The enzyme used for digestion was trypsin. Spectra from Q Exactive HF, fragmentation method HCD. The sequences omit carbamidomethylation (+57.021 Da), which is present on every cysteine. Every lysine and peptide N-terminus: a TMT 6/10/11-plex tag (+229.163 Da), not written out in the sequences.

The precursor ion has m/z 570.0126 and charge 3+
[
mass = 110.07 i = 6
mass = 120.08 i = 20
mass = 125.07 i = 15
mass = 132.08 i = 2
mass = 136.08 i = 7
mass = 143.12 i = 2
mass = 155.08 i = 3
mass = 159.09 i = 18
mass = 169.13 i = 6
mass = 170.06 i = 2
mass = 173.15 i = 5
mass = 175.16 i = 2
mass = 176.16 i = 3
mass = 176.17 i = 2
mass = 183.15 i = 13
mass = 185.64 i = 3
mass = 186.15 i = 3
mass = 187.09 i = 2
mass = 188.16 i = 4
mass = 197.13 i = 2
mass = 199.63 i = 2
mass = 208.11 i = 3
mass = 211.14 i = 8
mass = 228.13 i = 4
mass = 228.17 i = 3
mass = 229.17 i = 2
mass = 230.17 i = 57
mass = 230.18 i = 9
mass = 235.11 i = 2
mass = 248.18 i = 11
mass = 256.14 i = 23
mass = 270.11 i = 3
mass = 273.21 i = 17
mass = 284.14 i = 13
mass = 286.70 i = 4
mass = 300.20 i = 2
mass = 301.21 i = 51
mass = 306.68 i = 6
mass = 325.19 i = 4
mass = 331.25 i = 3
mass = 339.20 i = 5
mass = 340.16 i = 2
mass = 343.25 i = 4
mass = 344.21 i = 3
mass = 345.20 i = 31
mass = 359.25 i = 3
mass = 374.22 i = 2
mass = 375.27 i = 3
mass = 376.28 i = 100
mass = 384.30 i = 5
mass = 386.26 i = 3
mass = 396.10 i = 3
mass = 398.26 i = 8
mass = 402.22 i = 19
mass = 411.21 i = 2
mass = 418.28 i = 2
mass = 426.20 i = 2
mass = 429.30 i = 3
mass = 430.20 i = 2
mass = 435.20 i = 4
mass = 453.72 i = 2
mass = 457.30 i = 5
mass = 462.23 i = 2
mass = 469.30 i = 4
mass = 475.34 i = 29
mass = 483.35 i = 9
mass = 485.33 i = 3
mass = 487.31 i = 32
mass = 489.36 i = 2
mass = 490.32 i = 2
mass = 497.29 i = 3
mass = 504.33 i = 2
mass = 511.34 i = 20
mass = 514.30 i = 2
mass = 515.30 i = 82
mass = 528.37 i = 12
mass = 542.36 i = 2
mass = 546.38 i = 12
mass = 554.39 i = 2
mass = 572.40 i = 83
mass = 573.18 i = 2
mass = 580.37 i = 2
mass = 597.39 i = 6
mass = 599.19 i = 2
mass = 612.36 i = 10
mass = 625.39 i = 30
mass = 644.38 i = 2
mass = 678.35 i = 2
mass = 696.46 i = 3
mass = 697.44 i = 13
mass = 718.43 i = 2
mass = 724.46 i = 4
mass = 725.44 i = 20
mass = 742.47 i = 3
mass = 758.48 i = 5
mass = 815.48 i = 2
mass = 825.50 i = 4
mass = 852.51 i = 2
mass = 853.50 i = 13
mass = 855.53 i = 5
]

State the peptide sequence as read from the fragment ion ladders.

The precursor sits at m/z 570.0126 with charge 3+, so the neutral mass is 1707.016 Da.

y ions: C-terminus first, starting mass water plus a proton (19.018):
y1 376.28: +357.26 = K(+229.16)
y2 475.34: +99.06 = V
y3 572.40: +97.06 = P
y4 758.48: +186.08 = W
y5 855.53: +97.05 = P
Intact peptide (MH+) less the final y ion: 852.49 = an unresolved gap

b series, N-terminal end first, starting from the mass of a proton (1.007):
b1 345.20: +344.19 = a gap consistent with D, after taking off the terminal +229.16
b2 402.22: +57.02 = G
b3 515.30: +113.08 = L/I
b4 612.36: +97.06 = P
b5 725.44: +113.08 = L/I
b6 853.50: +128.06 = Q

From these steps alone: (344.19 Da)GLPLQPWPVK. Leu and Ile weigh the same, so both are written L.

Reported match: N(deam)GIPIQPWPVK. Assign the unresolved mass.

The gap of 344.19 is (tmt)-N(deam), calculated 344.190.
Whole peptide: calculated 1707.013 Da, measured 1707.016.

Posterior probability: 99%
Matched peaks:
376.28  y1
475.34  y2
572.40  y3
286.70  y3++
758.48  y4
855.53  y5
345.20  b1
402.22  b2
515.30  b3
612.36  b4
725.44  b5
853.50  b6
359.25  y1-NH3
554.39  y3-H2O
497.29  b3-H2O
374.22  a2
487.31  a3
697.44  a5
825.50  a6
169.13  int. PV-CO
183.15  int. IP-CO
197.13  int. PV
211.14  int. IP
256.14  int. PW-CO
284.14  int. PW
339.20  int. PIQ
159.09  imm(W)
230.17  tag ion